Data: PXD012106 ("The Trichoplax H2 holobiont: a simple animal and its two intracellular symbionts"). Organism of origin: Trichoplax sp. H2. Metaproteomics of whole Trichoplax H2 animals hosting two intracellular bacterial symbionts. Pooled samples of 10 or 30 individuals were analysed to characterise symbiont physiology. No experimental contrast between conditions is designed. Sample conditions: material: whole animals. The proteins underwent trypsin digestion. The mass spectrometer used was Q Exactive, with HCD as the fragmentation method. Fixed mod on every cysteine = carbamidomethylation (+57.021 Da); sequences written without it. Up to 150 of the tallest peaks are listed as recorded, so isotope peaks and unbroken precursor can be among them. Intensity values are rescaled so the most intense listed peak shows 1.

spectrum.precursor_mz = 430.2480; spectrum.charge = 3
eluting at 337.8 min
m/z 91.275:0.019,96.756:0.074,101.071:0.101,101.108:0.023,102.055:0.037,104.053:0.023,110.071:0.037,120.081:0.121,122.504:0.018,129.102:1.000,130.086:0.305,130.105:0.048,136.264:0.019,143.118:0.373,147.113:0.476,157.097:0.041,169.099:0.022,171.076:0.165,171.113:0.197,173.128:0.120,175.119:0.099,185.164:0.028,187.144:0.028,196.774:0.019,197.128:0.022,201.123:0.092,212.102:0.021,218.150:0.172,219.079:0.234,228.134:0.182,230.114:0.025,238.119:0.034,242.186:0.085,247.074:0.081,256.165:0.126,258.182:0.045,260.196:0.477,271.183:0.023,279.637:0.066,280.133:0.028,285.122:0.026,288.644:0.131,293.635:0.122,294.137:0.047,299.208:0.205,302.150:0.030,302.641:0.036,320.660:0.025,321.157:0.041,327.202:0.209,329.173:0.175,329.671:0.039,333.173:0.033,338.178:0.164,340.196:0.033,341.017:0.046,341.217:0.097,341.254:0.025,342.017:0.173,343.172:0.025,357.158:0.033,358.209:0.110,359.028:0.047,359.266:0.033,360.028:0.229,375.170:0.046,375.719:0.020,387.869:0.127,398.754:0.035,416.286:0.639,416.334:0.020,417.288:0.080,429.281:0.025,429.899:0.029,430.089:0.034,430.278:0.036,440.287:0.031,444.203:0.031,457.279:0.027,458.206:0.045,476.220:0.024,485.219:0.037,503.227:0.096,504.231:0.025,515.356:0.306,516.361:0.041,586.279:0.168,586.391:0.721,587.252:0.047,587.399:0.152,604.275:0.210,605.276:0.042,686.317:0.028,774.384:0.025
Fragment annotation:
m/z 147.11: y1 +K
m/z 260.20: y2 +I
m/z 359.27: y3 +V
m/z 416.29: y4 +G
m/z 515.36: y5 +V
m/z 258.18: y5++
m/z 586.39: y6 +A
m/z 247.07: b2 +DM
m/z 375.17: b3 +K
m/z 503.23: b4 +Q
m/z 604.28: b5 +T
m/z 302.64: b5++
m/z 774.38: b7 +VA
m/z 129.10: y1-H2O
m/z 130.09: y1-NH3
m/z 242.19: y2-H2O
m/z 341.25: y3-H2O
m/z 357.16: b3-H2O
m/z 485.22: b4-H2O
m/z 587.25: b5-NH3
m/z 293.64: b5-H2O++
m/z 686.32: b6-NH3
m/z 343.17: b6-H2O++
m/z 219.08: a2
m/z 143.12: VA-CO internal
m/z 157.10: VG internal
m/z 171.11: VA internal
m/z 173.13: TV-CO internal
m/z 201.12: TV internal
m/z 212.10: QT-H2O internal
m/z 228.13: AVG internal
m/z 230.11: QT internal
m/z 256.17: VGV internal
m/z 327.20: VAVG internal
m/z 340.20: KQT-H2O internal
m/z 358.21: KQT internal
m/z 457.28: KQTV internal
m/z 101.07: imm(Q)
m/z 101.11: imm(K)
m/z 104.05: imm(M)
m/z 130.11: y1-H2O iso1
m/z 294.14: b5-H2O++ iso1
m/z 417.29: y4 iso1
m/z 504.23: b4 iso1
m/z 516.36: y5 iso1
m/z 587.40: y6 iso1
m/z 605.28: b5 iso1
Best hit: DMKQTVAVGVIK
Confidence in the match: near certain
Other possibilities: none in contention
Modified residues: none; Precursor mass error: +0.1 ppm; Share of listed intensity explained: 70%; Cleavages seen: 10 of 11